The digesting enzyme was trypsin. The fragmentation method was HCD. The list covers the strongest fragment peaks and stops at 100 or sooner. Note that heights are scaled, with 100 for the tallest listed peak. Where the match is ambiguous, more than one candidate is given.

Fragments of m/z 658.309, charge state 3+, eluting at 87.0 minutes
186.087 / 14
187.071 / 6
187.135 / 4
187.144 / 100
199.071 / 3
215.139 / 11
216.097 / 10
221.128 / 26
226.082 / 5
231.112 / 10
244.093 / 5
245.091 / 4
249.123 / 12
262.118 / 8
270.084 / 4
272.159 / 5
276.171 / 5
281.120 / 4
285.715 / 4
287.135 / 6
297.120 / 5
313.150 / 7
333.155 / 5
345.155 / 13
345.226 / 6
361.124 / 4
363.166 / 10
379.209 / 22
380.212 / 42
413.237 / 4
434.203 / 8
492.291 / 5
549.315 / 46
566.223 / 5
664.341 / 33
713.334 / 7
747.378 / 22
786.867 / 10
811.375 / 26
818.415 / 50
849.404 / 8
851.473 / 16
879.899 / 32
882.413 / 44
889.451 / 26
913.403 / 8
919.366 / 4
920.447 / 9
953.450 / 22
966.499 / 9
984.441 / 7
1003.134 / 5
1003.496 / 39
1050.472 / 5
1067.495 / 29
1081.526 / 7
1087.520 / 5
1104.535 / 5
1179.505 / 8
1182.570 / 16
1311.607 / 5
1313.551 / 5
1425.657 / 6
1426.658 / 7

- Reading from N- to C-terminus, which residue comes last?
  K, that is, lysine.

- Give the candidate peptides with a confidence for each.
  TIGEFNETDDSRYGAGIK (very likely, 90%)

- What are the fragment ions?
  m/z 186.087: int(GAG)
m/z 187.144: a2+
m/z 215.139: b2+
m/z 272.159: b3+
m/z 713.334: y13++
m/z 786.867: y14++
m/z 851.473: y8+
m/z 879.899: y16++
m/z 966.499: y9+
m/z 1081.526: y10+
m/z 1182.570: y11+
m/z 1311.607: y12+
m/z 1425.657: y13+
m/z 1426.658: y13+ 13C
Looks chimeric with: FTNAAM[+15.9949]DGFAVR/2 at m/z 658.31, with b2+ 249.123, y3+ 345.226, b3+ 363.166, b4+ 434.203, y4+ 492.291, y5+ 549.315, y6+ 664.341, y7+ 811.375, y8+ 882.413, y9+ 953.450, y10+ 1067.495